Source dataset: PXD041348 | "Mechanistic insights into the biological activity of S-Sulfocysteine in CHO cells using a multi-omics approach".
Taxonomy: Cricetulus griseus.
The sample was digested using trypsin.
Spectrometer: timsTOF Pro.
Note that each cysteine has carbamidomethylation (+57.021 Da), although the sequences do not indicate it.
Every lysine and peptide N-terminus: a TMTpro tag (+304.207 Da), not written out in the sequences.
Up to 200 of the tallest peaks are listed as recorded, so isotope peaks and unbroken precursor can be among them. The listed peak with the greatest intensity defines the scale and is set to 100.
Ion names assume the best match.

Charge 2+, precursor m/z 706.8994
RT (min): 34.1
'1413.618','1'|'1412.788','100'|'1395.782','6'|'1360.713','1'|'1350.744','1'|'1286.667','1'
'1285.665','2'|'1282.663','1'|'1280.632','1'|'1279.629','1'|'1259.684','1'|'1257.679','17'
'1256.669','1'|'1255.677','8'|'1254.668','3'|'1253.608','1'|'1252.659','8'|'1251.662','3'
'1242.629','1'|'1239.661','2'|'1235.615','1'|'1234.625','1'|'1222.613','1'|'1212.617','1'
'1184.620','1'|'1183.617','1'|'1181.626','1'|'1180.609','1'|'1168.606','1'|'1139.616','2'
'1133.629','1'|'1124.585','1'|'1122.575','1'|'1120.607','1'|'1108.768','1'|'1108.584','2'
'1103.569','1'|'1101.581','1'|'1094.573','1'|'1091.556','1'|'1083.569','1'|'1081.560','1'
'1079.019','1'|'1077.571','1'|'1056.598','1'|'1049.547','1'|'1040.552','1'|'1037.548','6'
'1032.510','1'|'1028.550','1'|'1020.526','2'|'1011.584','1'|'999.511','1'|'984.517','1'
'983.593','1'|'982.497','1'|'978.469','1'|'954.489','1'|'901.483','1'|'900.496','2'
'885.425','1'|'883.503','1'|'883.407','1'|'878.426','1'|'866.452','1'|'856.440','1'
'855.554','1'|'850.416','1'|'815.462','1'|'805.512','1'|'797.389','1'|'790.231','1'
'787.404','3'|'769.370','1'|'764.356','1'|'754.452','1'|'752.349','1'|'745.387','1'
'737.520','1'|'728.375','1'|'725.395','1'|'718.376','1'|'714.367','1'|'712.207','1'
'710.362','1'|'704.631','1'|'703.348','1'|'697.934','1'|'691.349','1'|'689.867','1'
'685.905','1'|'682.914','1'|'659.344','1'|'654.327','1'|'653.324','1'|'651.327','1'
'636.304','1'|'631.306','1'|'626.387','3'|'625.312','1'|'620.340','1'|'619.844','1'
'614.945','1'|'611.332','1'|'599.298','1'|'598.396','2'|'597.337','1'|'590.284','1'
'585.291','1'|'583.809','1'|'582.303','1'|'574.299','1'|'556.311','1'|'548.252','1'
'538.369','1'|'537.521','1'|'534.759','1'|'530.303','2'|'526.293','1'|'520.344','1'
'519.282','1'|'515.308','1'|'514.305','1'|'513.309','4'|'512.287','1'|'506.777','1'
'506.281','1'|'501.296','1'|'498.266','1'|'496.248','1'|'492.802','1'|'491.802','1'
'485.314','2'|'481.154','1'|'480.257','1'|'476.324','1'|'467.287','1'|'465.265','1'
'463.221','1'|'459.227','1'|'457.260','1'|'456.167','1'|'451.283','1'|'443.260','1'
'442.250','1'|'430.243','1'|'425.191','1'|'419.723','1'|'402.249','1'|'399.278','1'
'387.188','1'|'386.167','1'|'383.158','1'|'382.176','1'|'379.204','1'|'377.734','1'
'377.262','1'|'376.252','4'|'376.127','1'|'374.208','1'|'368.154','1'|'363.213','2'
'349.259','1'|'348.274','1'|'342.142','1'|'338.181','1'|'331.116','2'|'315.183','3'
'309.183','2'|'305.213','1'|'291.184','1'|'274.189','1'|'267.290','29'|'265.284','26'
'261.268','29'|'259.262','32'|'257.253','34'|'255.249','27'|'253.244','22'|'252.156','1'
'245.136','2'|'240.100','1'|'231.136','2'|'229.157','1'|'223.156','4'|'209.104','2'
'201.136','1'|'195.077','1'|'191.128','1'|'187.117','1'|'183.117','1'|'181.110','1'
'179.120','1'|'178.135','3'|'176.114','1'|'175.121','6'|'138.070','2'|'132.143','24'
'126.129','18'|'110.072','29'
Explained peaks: y_1 +R (175.12) | y_2 +V (274.19) | y_3 +Q (402.25) | y_4 +Q (530.30) | y_5 +E (659.34) | y_6 +Q (787.40) | y_7 +I (900.50) | y_8 +H (1037.55) | y_8++ (519.28) | b_1 +A (376.25) | b_2 +H (513.31) | b_3 +I (626.39) | b_4 +Q (754.45) | b_4++ (377.73) | b_5 +E (883.50) | b_5++ (442.25) | b_6++ +Q (506.28) | b_7 +Q (1139.62) | b_8++ +V (619.84) | y_8-NH3 (1020.53) | b_7-NH3 (1122.58) | b_8-NH3++ (611.33) | a_2 (485.31) | a_3 (598.40) | parent (1412.79) | immonium H (110.07) | tag ion (305.21) | tag reporter (126.13) | tag reporter (132.14)
Match: AHIQEQQVR 99%
Chemical formula: C54[13C]7H102N18[15N]2O18
Error: -1.0 ppm
Matched intensity: 39%
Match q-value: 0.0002
Measured neutral mass: 1411.784 Da
Residues the ladder does not order: none